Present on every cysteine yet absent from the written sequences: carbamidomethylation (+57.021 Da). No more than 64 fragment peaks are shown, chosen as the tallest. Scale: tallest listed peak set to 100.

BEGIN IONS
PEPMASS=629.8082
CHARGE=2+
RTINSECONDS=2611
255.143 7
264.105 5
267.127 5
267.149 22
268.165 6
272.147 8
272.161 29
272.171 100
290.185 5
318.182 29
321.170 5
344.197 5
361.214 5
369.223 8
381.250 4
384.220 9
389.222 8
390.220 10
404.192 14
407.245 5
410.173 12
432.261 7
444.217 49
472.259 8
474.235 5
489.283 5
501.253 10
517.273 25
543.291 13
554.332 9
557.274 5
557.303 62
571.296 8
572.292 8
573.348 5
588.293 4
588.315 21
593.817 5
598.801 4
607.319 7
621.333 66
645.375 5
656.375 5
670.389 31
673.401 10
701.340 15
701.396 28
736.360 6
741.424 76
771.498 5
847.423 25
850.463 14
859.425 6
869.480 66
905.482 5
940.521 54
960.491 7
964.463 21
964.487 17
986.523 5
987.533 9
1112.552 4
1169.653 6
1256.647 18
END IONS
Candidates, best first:
* FFDLDPVYSR: 0.90
Mods: none; Formula: C60H83N13O17; Theoretical neutral mass: 1257.6030 Da; Share of listed intensity explained: 12%; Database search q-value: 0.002; Source protein: S-adenosylmethionine-dependent methyltransferase (CCNA_03449, A0A0H3CDB0); Residues: 193-202; Organism: Caulobacter vibrioides; Measured neutral mass: 1257.602 Da
Assigned peaks: y5 at 621.333, a2 at 267.149, y8 at 964.463, b3 at 410.173, y6 at 736.360, y8-17(2+) at 474.235
Looks chimeric with: FGIAQALIGDPR (2+), giving y2 at 272.171, b3 at 318.182, y4 at 444.217, b5 at 517.273, y5 at 557.303, b6 at 588.315, y6 at 670.389, b7 at 701.396, y7 at 741.424, y8 at 869.480, y9 at 940.521

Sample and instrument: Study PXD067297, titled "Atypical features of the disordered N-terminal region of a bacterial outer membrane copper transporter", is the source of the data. This one is from Caulobacter vibrioides NA1000. The sample: strain: NA1000; medium: PYE. Enzyme: trypsin. Note that the instrument was timsTOF Pro.